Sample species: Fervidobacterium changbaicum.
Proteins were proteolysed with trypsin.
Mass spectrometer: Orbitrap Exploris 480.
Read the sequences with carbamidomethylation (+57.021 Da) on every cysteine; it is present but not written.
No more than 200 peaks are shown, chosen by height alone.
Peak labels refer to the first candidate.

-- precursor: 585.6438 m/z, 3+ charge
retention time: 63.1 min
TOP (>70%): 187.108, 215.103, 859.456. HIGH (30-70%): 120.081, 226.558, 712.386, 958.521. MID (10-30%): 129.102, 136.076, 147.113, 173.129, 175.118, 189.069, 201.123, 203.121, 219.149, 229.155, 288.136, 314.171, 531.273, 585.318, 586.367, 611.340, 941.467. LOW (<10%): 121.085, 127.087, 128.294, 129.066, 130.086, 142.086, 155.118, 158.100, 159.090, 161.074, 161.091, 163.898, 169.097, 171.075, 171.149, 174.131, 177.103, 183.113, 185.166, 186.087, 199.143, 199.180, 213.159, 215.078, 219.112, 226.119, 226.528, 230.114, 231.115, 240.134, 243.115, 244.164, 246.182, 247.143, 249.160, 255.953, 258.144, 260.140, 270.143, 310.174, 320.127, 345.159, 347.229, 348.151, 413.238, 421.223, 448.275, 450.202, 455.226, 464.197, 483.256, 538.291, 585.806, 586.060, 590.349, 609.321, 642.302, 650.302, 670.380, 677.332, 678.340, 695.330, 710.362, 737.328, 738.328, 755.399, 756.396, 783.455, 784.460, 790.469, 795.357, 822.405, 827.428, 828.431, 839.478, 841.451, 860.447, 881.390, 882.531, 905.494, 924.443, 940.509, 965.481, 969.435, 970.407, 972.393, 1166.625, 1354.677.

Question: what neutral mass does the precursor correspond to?
It comes to 1753.910 Da, via (m/z − 1.00728) × 3.

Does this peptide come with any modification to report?
None to report.

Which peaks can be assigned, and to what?
* 147.113 = y1
* 246.182 = y2
* 590.349 = y5
* 790.469 = y7
* 905.494 = y8
* 1166.625 = y10
* 1354.677 = y12
* 201.123 = b2
* 129.102 = y1-18
* 130.086 = y1-17
* 229.155 = y2-17
* 183.113 = b2-18
* 270.143 = b3-18
* 173.129 = a2
* 120.081 = imm(F)
* 121.085 = imm(F) M+1
* 174.131 = a2 M+1

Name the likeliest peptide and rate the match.
ISSISTNFDSLTDKVK
Probability correct: 99%
Lower-ranked matches: none close

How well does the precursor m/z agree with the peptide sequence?
Since the calculated m/z is 585.6439, the error works out to -0.1 ppm.

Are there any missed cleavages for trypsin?
Missed sites: 1, after K14.